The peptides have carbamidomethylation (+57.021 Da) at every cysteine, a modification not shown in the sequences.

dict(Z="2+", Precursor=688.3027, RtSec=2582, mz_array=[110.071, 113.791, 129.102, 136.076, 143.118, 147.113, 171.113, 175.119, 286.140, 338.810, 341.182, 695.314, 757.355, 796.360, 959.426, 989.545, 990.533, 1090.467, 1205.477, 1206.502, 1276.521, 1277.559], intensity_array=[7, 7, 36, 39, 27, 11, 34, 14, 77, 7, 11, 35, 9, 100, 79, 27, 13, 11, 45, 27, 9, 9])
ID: VADMYTSMQSSR 0.99
Mass error: +0.0 ppm; Bond coverage: 7 of 11; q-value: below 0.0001; Source protein: Isovaleryl-CoA dehydrogenase, mitochondrial (LOC101252846, A0A3Q7JPK6); Protein positions: 316-327; Precursor neutral mass: 1374.591 Da
Fragment annotation:
136.076	immonium Y
143.118	a2+
171.113	b2+
175.119	y1+
286.140	b3+
695.314	y6+
796.360	y7+
959.426	y8+
1090.467	y9+
1276.521	y11+

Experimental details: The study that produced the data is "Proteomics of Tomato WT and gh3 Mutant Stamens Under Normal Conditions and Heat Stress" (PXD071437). This sample is of Solanum lycopersicum origin. The sample: strain: Micro-Tom; material: stamens from 10 mm floral buds. Digestion was done with trypsin. Spectrometer: Q Exactive.